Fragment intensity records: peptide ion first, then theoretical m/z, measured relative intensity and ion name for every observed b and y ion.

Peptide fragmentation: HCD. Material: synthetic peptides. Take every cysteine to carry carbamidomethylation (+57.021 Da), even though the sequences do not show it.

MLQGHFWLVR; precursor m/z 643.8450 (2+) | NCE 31
914.500 [100.0%] (y7)
1042.558 [72.0%] (y8)
720.419 [66.0%] (y5)
578.325 [42.0%] (y9^2)
175.119 [41.0%] (y1)
857.478 [35.0%] (y6)
573.351 [33.0%] (y4)
429.243 [27.0%] (y6^2)
521.783 [23.0%] (y8^2)
387.271 [19.0%] (y3)
245.132 [18.0%] (b2)
457.753 [14.0%] (y7^2)
274.187 [12.0%] (y2)
373.190 [9.0%] (b3)
1155.642 [9.0%] (y9)
567.271 [7.0%] (b5)
900.419 [7.0%] (b7)
1013.503 [7.0%] (b8)
714.339 [4.0%] (b6)
1112.571 [4.0%] (b9)

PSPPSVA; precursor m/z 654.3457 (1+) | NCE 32
470.261 [100.0%] (y5)
373.208 [11.0%] (y4)
185.092 [5.0%] (b2)
282.145 [5.0%] (b3)
557.293 [3.0%] (y6)
565.298 [2.0%] (b6)
466.230 [1.0%] (b5)

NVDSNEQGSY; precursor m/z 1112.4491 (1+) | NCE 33
214.119 [100.0%] (b2)
659.263 [87.0%] (b6)
329.146 [62.0%] (b3)
416.178 [37.0%] (b4)
454.193 [29.0%] (y4)
182.081 [23.0%] (y1)
269.113 [23.0%] (y2)
530.221 [18.0%] (b5)
787.322 [10.0%] (b7)
326.135 [9.0%] (y3)
844.343 [7.0%] (b8)
583.236 [6.0%] (y5)
697.279 [3.0%] (y6)
931.375 [2.0%] (b9)